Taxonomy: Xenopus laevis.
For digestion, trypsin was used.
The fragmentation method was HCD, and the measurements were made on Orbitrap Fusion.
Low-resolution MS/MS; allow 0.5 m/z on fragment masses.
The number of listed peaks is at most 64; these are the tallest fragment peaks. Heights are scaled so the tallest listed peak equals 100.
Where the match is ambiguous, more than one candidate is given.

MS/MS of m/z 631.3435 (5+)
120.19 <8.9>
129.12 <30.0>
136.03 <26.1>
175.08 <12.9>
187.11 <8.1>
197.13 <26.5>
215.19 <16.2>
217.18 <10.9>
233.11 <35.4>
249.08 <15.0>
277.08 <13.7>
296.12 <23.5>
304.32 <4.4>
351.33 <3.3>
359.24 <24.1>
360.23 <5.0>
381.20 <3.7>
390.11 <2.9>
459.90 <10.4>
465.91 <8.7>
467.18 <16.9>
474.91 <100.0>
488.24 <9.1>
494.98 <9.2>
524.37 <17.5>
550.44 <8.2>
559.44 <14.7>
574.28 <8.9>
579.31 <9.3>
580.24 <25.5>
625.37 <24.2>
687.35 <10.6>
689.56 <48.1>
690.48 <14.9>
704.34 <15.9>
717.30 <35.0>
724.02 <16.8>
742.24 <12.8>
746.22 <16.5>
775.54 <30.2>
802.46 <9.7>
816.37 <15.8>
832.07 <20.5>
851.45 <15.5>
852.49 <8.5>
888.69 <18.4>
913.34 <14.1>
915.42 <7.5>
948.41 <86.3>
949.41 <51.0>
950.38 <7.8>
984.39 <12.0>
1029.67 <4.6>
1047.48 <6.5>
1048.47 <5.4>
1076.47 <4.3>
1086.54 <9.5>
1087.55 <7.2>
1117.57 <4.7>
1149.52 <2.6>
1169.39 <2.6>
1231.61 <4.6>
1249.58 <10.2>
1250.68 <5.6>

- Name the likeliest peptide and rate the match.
  FIEKPRHIEVQILGDKYGNVVHLYER (prob. 98%)

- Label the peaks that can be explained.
  175.08 -> y(1), 304.32 -> y(2), 467.18 -> y(3), 580.24 -> y(4), 717.30 -> y(5), 359.24 -> y(5)^2+, 816.37 -> y(6), 915.42 -> y(7), 1029.67 -> y(8), 1086.54 -> y(9), 775.54 -> y(13)^2+, 832.07 -> y(14)^2+, 390.11 -> b(3), 746.22 -> b(12)^2+, 802.46 -> b(13)^2+, 1169.39 -> b(20)^2+, 233.11 -> a(2), 625.37 -> b(10)^2+ or y(10)^2+, 689.56 -> b(11)^2+ or y(11)^2+, 888.69 -> b(15)^2+ or y(15)^2+, 1249.58 -> y(10) or b(10), 136.03 -> Y immonium, 1087.55 -> y(9) isotope

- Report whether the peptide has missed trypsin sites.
  2 found, after R6 and K16.